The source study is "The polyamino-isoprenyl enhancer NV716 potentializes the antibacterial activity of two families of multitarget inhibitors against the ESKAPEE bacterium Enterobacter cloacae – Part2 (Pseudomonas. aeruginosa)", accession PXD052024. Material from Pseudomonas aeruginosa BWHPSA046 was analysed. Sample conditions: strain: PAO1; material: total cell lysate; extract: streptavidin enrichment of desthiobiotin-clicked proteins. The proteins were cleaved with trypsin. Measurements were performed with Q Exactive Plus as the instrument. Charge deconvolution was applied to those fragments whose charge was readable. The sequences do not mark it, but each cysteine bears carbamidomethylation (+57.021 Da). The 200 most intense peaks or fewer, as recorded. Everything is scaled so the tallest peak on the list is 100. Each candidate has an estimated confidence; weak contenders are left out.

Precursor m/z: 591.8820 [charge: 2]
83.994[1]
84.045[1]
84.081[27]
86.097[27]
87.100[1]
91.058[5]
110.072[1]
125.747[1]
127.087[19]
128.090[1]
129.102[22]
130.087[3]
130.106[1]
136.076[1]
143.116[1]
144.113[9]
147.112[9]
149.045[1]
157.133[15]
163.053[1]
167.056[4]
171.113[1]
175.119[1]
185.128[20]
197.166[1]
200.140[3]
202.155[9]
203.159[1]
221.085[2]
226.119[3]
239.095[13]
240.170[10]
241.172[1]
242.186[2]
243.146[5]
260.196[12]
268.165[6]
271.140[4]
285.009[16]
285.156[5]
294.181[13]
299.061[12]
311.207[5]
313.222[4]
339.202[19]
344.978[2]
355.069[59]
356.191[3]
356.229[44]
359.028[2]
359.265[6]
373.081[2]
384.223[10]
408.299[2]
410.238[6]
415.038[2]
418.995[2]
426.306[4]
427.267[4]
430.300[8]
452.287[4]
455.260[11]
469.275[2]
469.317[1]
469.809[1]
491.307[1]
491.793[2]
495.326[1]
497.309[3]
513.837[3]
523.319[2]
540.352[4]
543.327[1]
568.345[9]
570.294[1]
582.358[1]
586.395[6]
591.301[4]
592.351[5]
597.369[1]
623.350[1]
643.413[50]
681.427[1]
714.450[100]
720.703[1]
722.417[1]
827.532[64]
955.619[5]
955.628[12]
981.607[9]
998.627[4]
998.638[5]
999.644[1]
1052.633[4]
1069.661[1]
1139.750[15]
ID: LAK[+43.0058]LAGGVAVIK (90%)
Modified residues: carbamylation on K3; Formula: C54H99N15O14; Error: -0.1 ppm; Bonds covered: 10 of 11; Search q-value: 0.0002; Protein: Chaperonin GroEL (groEL, P30718); Location: 369-380; Organism: Pseudomonas aeruginosa; Order not fixed by the main ion series: G7-V8
Fragment assignments:
147.112 y1+
260.196 y2+
359.265 y3+
430.300 y4+
586.395 y6+
643.413 y7+
714.450 y8+
827.532 y9+
998.638 y10+
1069.661 y11+
185.128 b2+
356.229 b3+
469.317 b4+
540.352 b5+
597.369 b6+
129.102 y1-H2O+
130.087 y1-NH3+
242.186 y2-H2O+
981.607 y10-NH3+
491.307 y10-NH3++
339.202 b3-NH3+
452.287 b4-NH3+
523.319 b5-NH3+
157.133 a2+
143.116 internal-VA-CO
171.113 internal-VA
243.146 internal-AK[+43.0058]
285.156 internal-AGGV
427.267 internal-AK[+43.0058]LA
84.081 imm(K-NH3)
86.097 imm(L/I)
87.100 imm(L/I) iso1
130.106 y1-H2O+ iso1
999.644 y10+ iso1